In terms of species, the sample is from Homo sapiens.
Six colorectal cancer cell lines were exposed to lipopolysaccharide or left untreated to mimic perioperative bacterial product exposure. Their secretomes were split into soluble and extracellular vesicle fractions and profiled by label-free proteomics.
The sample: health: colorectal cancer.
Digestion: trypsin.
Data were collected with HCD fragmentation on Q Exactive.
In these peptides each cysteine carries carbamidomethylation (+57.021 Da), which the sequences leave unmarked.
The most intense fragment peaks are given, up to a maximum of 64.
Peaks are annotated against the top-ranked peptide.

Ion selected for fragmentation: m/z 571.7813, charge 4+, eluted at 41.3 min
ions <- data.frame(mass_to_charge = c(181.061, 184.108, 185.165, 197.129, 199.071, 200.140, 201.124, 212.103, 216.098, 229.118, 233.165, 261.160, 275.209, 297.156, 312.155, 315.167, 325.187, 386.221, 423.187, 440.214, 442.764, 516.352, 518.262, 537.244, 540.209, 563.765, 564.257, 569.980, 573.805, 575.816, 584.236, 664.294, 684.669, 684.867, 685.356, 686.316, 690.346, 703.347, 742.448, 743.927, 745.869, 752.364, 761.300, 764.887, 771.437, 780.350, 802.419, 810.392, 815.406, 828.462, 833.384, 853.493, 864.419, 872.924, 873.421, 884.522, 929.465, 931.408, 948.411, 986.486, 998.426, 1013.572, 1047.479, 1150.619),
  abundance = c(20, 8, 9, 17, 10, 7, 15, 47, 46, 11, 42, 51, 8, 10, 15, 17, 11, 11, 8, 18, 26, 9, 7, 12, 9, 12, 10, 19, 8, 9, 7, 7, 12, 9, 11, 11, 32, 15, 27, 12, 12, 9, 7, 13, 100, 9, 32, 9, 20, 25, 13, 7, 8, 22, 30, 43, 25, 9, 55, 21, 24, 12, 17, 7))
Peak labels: 199.071 = b_2-17, 216.098 = b_2, 275.209 = y_2, 325.187 = internal PNL, 440.214 = internal PNLD, 516.352 = y_4, 575.816 = y_9^2+, 684.867 = y_11^2+, 690.346 = y_17^3+, 742.448 = y_6, 764.887 = y_12^2+, 815.406 = y_13^2+, 864.419 = y_14-17^2+, 872.924 = y_14^2+, 873.421 = y_14^2+ 13C, 929.465 = y_15^2+, 986.486 = y_16^2+, 1013.572 = y_8, 1150.619 = y_9
Suggested sequence: SQPNLDTCAFHE(+14.02)QPELQKK [0.50]; SQPNLDTCAFHEQPE(+14.02)LQKK [0.20]
Positional isomers that this scan does not fully resolve.
Precursor neutral mass: 2283.096 Da